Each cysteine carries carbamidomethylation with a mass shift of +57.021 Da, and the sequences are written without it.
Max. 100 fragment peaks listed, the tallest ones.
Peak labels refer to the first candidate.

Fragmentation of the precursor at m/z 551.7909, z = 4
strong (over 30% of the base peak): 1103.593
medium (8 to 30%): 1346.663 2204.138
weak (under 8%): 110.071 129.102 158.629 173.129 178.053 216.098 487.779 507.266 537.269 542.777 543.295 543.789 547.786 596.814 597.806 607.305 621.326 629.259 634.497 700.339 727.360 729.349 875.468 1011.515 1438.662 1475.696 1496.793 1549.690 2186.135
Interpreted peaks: y5 607.305 | y11++ 596.814 | b8 875.468 | b14 1496.793 | precursor 2204.138 | imm(H) 110.071
Best candidate: YRNIGISAHIDAGKTTTTER
Reliability: 0.60

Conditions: Sample source (organism): Escherichia coli. Sample conditions: strain: chi1488 (minicell-producing); material: minicells (cell poles); extract: anti-GFP pull-down of MS2-GFP-bound RNA, on-bead tryptic digest. The proteins were cleaved with trypsin. Instrument for these spectra: Q Exactive Plus. Multiply charged fragments may be listed at their singly charged m/z, since the data were charge-deconvoluted.